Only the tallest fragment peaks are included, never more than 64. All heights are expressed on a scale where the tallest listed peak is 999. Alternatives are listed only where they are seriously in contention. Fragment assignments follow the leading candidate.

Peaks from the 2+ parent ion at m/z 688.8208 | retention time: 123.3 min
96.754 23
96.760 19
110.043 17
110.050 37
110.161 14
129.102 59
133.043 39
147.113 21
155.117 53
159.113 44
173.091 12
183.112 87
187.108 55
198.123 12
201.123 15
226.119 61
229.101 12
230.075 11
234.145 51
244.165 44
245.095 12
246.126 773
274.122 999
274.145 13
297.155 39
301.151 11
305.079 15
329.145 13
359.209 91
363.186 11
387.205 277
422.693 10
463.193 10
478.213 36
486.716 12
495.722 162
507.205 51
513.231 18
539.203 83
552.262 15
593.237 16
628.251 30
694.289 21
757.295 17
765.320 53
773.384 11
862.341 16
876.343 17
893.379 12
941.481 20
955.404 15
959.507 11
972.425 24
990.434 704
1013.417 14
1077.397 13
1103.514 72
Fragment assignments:
147.113	y1 +K
234.145	y2 +S
363.186	y3 +E
478.213	y4 +D
593.237	y5 +D
694.289	y6 +T
765.320	y7 +A
893.379	y8 +Q
990.434	y9 +P
495.722	y9^2+
1103.514	y10 +I
552.262	y10^2+
274.122	b2 +C[Carbamidomethyl]L
387.205	b3 +I
129.102	y1-H2O
972.425	y9-H2O
486.716	y9-H2O^2+
133.043	a1
246.126	a2
359.209	a3
173.091	int AT
198.123	int PQ-CO
226.119	int PQ
297.155	int PQA
301.151	int QAT
513.231	int PQATD
628.251	int PQATDD
Peptide matches:
* C[Carbamidomethyl]LIPQATDDESK, very strong
Modified residues: carbamidomethylation on C1
Calculated mass: 1375.6289 Da
Backbone bonds with an ion: 10 of 11
Neutral mass: 1375.627 Da
Order not shown by the fragments: C1-L2

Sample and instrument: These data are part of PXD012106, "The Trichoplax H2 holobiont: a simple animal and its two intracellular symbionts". Derived from Trichoplax sp. H2. Experimental condition: material: whole animals. Enzyme: trypsin. Instrument: Q Exactive, HCD.